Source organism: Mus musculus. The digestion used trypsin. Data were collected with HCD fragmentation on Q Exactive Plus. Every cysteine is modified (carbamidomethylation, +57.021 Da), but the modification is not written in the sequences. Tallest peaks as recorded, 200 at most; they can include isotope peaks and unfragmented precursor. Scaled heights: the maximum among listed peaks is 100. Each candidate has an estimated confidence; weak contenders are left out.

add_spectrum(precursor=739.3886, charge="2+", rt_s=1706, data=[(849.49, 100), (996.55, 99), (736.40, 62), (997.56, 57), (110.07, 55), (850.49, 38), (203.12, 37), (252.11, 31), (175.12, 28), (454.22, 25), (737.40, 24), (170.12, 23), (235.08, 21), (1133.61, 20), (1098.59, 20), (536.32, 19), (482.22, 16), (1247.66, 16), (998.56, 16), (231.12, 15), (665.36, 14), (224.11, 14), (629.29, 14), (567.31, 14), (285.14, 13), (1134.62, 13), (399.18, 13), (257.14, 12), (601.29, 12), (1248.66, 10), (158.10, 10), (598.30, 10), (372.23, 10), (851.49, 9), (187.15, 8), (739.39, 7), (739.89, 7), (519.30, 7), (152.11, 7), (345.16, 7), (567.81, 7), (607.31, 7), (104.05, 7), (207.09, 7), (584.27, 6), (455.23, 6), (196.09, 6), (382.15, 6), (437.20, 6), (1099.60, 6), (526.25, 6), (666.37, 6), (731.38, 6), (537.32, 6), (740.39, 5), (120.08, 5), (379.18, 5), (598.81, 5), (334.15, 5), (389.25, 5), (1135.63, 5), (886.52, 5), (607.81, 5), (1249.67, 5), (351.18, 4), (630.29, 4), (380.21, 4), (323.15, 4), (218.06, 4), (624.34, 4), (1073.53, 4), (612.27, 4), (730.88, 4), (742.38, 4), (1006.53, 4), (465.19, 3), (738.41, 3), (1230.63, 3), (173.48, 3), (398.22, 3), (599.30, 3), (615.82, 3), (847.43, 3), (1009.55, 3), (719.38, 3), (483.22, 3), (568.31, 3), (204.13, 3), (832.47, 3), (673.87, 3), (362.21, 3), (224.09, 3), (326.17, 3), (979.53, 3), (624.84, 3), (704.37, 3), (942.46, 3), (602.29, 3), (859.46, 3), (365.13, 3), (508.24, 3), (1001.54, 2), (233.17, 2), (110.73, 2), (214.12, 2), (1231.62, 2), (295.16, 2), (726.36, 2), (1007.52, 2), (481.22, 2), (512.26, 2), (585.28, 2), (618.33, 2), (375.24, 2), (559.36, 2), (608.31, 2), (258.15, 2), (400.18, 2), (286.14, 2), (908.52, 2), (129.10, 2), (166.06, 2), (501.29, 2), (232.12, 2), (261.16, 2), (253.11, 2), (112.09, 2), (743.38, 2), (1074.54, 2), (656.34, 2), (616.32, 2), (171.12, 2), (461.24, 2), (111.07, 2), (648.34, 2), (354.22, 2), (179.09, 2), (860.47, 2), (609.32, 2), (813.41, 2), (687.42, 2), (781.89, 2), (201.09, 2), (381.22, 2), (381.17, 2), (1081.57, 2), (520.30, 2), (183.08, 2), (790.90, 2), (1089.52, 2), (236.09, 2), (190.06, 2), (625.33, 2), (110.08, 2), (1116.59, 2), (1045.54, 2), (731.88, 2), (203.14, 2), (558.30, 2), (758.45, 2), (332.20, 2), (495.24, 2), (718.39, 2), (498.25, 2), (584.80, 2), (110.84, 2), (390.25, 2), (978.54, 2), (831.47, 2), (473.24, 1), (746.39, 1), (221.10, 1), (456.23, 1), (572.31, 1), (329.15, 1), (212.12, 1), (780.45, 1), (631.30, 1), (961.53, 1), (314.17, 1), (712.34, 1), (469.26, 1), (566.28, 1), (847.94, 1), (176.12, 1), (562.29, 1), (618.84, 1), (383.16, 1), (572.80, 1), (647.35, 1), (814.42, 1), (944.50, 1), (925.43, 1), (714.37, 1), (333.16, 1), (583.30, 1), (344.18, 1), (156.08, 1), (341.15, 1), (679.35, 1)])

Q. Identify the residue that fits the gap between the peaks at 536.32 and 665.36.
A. Gap 129.04: glutamate (E), residue mass 129.04.

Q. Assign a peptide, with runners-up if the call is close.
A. MVNHFIAEFK(hib)R 0.90

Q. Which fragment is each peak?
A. immonium M = 104.05; immonium H = 110.07; immonium R-NH3 = 112.09; immonium F = 120.08; y1 = 175.12; y1 iso1 = 176.12; internal-AE-H2O = 183.08; internal-AE = 201.09; a2 = 203.12; a2 iso1 = 204.13; internal-VN = 214.12; internal-NH-CO = 224.11; b2 = 231.12; b2 iso1 = 232.12; internal-FI-CO = 233.17; internal-NH = 252.11; internal-NH iso1 = 253.11; internal-HF-CO = 257.14; internal-FI = 261.16; internal-HF = 285.14; internal-HF iso1 = 286.14; internal-IAE = 314.17; internal-FIA = 332.20; b3 = 345.16; internal-VNH = 351.18; internal-FK(hib) = 362.21; y2-NH3 = 372.23; y2 = 389.25; y2 iso1 = 390.25; internal-HFI = 398.22; internal-NHF = 399.18; internal-NHF iso1 = 400.18; a4 = 454.22; a4 iso1 = 455.23; internal-FIAE = 461.24; b4-NH3 = 465.19; internal-HFIA = 469.26; b4 = 482.22; b4 iso1 = 483.22; internal-NHFI = 512.26; y3-NH3 = 519.30; y3-NH3 iso1 = 520.30; y3 = 536.32; y3 iso1 = 537.32; y8-H2O^2 = 558.30; internal-AEFK(hib) = 562.29; y8^2 = 567.31; y8^2 iso1 = 567.81; a5 = 601.29; a5 iso1 = 602.29; y9-NH3^2 = 615.82; y9-NH3^2 iso1 = 616.32; y9^2 = 624.34; y9^2 iso1 = 624.84; y9^2 iso2 = 625.33; b5 = 629.29; b5 iso1 = 630.29; b5 iso2 = 631.30; y4-H2O = 647.35; y4-NH3 = 648.34; y4 = 665.36; y4 iso1 = 666.37; y10^2 = 673.87; y5-H2O = 718.39; y5-NH3 = 719.38; prec-NH3^2 = 730.88; prec-NH3^2 iso1 = 731.38; prec-NH3^2 iso2 = 731.88; y5 = 736.40; y5 iso1 = 737.40; y5 iso2 = 738.41; prec^2 = 739.39; prec^2 iso1 = 739.89; prec^2 iso2 = 740.39; b6 = 742.38; b6 iso1 = 743.38; b7 = 813.41; b7 iso1 = 814.42; y6-H2O = 831.47; y6-NH3 = 832.47; y6 = 849.49; y6 iso1 = 850.49; y6 iso2 = 851.49; b8-NH3 = 925.43; b8 = 942.46; y7-H2O = 978.54; y7-NH3 = 979.53; y7 = 996.55; y7 iso1 = 997.56; y7 iso2 = 998.56; b9 = 1089.52; y8-NH3 = 1116.59; y8 = 1133.61; y8 iso1 = 1134.62; y9-NH3 = 1230.63; y9-NH3 iso1 = 1231.62; y9 = 1247.66; y9 iso1 = 1248.66; y9 iso2 = 1249.67

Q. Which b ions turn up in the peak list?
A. b2, b3, b4, b5, b6, b7, b8 and b9.